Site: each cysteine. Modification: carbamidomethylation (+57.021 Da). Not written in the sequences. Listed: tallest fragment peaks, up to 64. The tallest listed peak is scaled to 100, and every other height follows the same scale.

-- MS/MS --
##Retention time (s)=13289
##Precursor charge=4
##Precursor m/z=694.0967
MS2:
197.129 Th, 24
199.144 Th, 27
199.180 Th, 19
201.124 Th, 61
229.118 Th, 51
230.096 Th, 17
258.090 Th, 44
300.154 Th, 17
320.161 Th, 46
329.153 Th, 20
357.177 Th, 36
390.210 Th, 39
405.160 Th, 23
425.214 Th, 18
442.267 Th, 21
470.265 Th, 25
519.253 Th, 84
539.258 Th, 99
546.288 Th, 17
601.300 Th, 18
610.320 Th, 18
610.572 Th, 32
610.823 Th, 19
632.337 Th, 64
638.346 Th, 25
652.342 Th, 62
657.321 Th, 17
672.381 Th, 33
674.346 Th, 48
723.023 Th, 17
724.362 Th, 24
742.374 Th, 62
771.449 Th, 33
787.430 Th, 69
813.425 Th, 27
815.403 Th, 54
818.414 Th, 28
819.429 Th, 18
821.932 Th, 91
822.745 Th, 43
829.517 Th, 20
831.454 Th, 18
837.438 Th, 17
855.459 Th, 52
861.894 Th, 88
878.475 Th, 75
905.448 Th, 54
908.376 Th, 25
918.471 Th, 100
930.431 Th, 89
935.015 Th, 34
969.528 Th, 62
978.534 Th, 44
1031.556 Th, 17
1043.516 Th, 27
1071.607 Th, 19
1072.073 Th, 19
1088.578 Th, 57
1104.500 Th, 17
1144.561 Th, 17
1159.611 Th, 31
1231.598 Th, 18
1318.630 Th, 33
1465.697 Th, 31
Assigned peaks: y3 = 425.214 | y4 = 539.258 | y5 = 652.342 | y6 = 815.403 | y7 = 930.431 | y8 = 1043.516 | y9 = 1144.561 | y10 = 1231.598 | y11 = 1318.630 | y12 = 1465.697 | y14^2 = 861.894 | b2 = 199.144 | b9 = 742.374 | b10 = 855.459 | b9-18 = 724.362 | int. PCF = 405.160
Best hit: VVAGAAESGIPVPCFSSTLDYINSYR [0.99]
Error: +5.3 ppm | Explained intensity: 30% | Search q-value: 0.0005 | Observed mass: 2772.358 Da

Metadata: Conditions of this sample: organism: Synechococcus; treatment: cyanophage infection. The peptides come from proteins digested with trypsin. How were the spectra acquired? On Q Exactive, using HCD.